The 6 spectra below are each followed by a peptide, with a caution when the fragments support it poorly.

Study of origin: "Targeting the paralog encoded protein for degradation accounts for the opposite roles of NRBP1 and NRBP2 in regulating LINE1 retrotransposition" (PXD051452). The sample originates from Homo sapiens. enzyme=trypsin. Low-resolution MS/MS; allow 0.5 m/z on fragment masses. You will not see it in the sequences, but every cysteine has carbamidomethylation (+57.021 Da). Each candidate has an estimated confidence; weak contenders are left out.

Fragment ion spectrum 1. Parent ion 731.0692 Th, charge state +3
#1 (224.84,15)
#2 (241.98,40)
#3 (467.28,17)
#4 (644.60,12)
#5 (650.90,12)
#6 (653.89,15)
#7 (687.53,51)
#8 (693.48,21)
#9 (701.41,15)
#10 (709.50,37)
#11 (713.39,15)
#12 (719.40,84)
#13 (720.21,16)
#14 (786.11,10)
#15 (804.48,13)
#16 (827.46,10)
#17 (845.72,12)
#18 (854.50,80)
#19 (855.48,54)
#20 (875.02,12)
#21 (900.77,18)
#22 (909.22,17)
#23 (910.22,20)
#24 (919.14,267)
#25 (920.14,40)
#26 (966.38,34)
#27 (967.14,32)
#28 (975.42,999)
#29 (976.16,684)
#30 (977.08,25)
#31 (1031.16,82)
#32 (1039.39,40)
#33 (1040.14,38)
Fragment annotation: 854.50 y14²⁺ | 919.14 y15²⁺ | 975.42 y16²⁺ | 1039.39 y17²⁺ | 693.48 y17³⁺ | 241.98 b2 | 910.22 y15-H2O²⁺
Best hit: LQLETE[Methyl]IEALKEELLFMK (confidence 15%); LQLETEIE[Methyl]ALKEELLFMK (confidence 10%); another sequence or form (confidence 75%)

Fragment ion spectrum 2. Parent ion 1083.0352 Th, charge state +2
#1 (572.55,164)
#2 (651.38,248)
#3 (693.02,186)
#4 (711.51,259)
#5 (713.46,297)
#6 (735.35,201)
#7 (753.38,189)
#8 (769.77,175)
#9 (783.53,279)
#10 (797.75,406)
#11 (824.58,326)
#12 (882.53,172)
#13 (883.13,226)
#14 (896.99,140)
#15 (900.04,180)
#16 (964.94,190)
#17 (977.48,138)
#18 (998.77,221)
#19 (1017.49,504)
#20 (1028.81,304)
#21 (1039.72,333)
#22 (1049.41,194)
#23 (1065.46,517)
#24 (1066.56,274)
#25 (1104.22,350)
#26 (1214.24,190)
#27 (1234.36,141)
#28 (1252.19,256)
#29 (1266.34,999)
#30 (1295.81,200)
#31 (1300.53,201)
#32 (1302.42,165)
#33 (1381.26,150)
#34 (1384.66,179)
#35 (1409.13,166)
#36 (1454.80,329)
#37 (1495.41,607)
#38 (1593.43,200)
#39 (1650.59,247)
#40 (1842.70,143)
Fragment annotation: 711.51 y6 | 824.58 y7 | 1266.34 y11 | 797.75 y14²⁺ | 572.55 b5 | 1454.80 b13 | 783.53 b7-NH3 | 882.53 b8-NH3
Best hit: NSEQIVEVGE[Methyl]ELINEYASK (confidence 35%); another sequence or form (confidence 65%)

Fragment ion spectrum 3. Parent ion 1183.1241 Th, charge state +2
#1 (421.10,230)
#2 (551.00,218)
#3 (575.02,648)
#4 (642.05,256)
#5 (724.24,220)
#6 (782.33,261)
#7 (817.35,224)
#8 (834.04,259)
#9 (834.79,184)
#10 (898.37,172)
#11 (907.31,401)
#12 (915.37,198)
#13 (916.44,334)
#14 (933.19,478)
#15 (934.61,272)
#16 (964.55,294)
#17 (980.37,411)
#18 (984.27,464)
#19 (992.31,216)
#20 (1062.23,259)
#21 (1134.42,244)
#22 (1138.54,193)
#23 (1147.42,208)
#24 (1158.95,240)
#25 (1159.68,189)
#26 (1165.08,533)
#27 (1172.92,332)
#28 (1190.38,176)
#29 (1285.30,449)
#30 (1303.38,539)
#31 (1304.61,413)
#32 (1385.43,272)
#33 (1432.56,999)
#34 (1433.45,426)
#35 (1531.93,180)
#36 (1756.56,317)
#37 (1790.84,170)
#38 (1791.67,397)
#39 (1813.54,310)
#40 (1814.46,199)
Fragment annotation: 575.02 y5 | 980.37 y8 | 1190.38 y10 | 1303.38 y11 | 1432.56 y12 | 1756.56 y15 | 1813.54 y16 | 907.31 y16²⁺ | 992.31 y18²⁺ | 834.04 b8 | 933.19 b9 | 1062.23 b10 | 1385.43 b13 | 1790.84 b16 | 898.37 y16-H2O²⁺ | 421.10 b4-H2O | 915.37 b9-H2O | 1147.42 a11 | 817.35 y7 or b8-NH3 | 1433.45 y12+i | 1814.46 y16+i
Best hit: [Delta:H(2)C(2)]-ILEGLGPQVELPLYNQPSDTR (confidence 55%); another sequence or form (confidence 45%)

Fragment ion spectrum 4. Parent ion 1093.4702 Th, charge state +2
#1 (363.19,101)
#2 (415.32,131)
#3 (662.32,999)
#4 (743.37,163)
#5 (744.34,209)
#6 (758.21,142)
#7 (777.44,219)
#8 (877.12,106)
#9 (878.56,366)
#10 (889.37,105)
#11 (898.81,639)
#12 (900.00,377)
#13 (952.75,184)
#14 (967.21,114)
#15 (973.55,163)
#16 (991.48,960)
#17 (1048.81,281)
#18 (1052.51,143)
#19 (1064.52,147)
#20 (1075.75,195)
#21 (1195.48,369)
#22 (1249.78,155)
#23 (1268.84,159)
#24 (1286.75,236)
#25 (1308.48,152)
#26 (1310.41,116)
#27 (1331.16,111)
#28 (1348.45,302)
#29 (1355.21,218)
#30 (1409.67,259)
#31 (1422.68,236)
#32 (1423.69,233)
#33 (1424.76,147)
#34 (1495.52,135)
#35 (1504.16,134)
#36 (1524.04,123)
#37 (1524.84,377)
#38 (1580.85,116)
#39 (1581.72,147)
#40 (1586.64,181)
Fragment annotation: 363.19 y3 | 662.32 y6 | 777.44 y7 | 878.56 y8 | 991.48 y9 | 1348.45 y12 | 1495.52 y13 | 1195.48 b10 | 1308.48 b11 | 1409.67 b12 | 1524.84 b13 | 973.55 y9-H2O | 415.32 b4-H2O | 1064.52 b9-H2O
Best hit: GLFDEEM[Oxidation]N[Deamidated]EILTDPSDDTK (confidence 95%)

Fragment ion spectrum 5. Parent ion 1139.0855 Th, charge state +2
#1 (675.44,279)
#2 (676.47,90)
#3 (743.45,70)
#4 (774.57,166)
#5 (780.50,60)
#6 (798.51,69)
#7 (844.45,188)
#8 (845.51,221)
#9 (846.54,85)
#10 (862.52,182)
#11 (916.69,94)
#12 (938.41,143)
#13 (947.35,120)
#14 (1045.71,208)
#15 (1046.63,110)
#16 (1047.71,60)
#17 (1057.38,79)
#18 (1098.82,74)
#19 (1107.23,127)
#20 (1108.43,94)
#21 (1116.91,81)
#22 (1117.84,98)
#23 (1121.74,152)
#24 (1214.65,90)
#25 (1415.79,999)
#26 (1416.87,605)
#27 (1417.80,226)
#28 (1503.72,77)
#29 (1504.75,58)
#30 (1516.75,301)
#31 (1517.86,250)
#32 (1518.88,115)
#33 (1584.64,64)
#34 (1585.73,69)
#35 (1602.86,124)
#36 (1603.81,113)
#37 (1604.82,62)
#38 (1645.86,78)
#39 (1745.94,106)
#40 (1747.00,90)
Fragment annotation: -
Best hit: unidentified

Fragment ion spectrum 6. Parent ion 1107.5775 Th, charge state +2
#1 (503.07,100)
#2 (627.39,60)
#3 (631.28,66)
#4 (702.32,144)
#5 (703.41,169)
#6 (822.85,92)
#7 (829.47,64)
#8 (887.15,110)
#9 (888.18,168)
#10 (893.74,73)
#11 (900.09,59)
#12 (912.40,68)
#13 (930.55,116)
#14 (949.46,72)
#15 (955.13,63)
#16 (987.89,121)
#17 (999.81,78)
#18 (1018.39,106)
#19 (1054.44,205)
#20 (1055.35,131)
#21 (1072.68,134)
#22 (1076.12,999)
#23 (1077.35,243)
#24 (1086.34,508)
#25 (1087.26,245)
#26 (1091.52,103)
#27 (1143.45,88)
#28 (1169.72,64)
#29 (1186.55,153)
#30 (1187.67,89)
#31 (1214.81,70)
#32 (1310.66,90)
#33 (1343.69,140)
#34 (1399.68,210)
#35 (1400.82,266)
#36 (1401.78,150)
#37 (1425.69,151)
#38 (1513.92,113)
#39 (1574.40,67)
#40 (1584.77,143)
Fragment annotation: 887.15 y7 | 1186.55 y10 | 1399.68 y13 | 503.07 b4 | 631.28 b5 | 702.32 b6 | 627.39 y5-H2O | 1169.72 y10-NH3 | 912.40 b9-NH3 | 1310.66 b13-NH3 | 1187.67 y10+i
Best hit: [Delta:H(2)C(2)]-TDM[Oxidation]IQALGGVEGILEHTLFK (confidence 35%); another sequence or form (confidence 65%)